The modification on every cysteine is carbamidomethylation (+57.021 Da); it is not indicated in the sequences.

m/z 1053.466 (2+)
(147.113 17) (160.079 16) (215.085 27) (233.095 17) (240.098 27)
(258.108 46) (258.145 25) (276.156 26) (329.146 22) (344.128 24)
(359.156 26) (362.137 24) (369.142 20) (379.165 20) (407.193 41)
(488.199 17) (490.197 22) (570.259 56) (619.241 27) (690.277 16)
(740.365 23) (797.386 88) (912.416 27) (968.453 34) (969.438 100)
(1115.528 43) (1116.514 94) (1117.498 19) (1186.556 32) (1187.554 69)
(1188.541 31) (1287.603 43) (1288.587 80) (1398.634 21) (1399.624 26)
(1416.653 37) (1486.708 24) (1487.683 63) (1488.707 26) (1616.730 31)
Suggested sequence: MTEQEAQTAFGN[+0.9840]GGLYMEK, probability 0.99
Modifications: deamidation on N12; Formula: C89H136N22O33S2; Bond coverage: 15 of 18; Precursor neutral mass: 2104.917 Da
Fragment matches:
* 147.113 = y1
* 215.085 = b2-H2O
* 233.095 = b2
* 240.098 = internal EQ-H2O
* 258.108 = internal EQ
* 258.145 = y2-H2O
* 276.156 = y2
* 329.146 = internal QEA
* 344.128 = b3-H2O
* 359.156 = internal TEQ
* 362.137 = b3
* 407.193 = y3
* 488.199 = internal TEQE
* 490.197 = b4
* 570.259 = y4
* 619.241 = b5
* 690.277 = b6
* 740.365 = y6
* 797.386 = y7
* 912.416 = y8
* 969.438 = y9
* 1116.514 = y10
* 1288.587 = y12
* 1398.634 = y13-H2O
* 1399.624 = y13-NH3
* 1416.653 = y13
* 1487.683 = y14
* 1616.730 = y15

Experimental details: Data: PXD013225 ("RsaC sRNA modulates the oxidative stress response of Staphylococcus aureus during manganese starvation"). The sample is from Staphylococcus aureus. Sample details: material: cytoplasmic proteins; method: label-free nanoLC-MS/MS. The sample was digested using trypsin.